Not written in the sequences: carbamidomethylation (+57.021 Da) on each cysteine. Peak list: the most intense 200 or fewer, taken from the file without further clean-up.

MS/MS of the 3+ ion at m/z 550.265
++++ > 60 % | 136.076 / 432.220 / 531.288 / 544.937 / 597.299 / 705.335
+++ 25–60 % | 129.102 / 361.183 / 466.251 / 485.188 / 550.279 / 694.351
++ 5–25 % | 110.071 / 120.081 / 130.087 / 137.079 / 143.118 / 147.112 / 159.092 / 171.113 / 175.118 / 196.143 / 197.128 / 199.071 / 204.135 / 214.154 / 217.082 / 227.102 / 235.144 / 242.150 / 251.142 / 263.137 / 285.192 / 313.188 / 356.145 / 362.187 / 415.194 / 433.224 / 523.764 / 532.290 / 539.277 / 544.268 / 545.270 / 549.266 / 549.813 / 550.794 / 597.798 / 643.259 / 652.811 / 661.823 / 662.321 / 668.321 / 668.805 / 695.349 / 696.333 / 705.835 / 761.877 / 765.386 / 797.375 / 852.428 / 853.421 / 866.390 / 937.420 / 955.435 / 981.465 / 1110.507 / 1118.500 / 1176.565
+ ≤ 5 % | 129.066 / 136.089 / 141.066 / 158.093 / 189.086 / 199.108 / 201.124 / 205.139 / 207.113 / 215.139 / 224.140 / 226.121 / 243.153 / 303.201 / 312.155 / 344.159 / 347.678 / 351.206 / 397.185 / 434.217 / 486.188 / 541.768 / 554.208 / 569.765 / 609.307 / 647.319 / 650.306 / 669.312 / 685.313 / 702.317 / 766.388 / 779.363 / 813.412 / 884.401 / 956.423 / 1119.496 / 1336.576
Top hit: LGAAPEEESAYVAGER
Probability: 0.99
Modifications: none
Chemical formula: C70H109N19O27
Backbone bonds with an ion: 12 of 15
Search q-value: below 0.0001
Protein's organism: Mus musculus
Neutral mass: 1647.773 Da
Stretches of unproven order: L1-G2, P5-E6, G14-E15
Identified fragments:
175.118  y1
361.183  y3
432.220  y4
531.288  y5
694.351  y6
347.678  y6++
765.386  y7
852.428  y8
981.465  y9
1110.507  y10
668.805  y12++
171.113  b2
242.150  b3
313.188  b4
539.277  b6
668.321  b7
797.375  b8
884.401  b9
955.435  b10
1118.500  b11
158.093  y1-NH3
344.159  y3-NH3
415.194  y4-NH3
224.140  b3-H2O
650.306  b7-H2O
779.363  b8-H2O
866.390  b9-H2O
937.420  b10-H2O
143.118  a2
214.154  a3
285.192  a4
544.268  p-H2O+++
129.066  GA internal
189.086  ES-CO internal
199.071  ES-H2O internal
199.108  PE-CO internal
217.082  ES internal
227.102  PE internal
235.144  YV-CO internal
263.137  YV internal
356.145  PEE internal
485.188  PEEE internal
643.259  PEEESA internal
136.076  immonium Y
137.079  immonium Y isotope
243.153  b3 isotope
362.187  y3 isotope
433.224  y4 isotope
486.188  PEEE internal isotope
532.290  y5 isotope
669.312  y12++ isotope
695.349  y6 isotope
766.388  y7 isotope
1119.496  b11 isotope

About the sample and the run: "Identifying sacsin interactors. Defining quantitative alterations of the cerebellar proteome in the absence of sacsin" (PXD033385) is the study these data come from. Species in the dataset: Homo sapiens and Mus musculus. Recorded for this sample: strain: C57BL/6; material: cerebellum; genotype: Sacs knockout; extract: whole tissue lysate (8 M urea); method: Orbitrap Exploris 480. Digestion was done with trypsin. Fragmentation: HCD.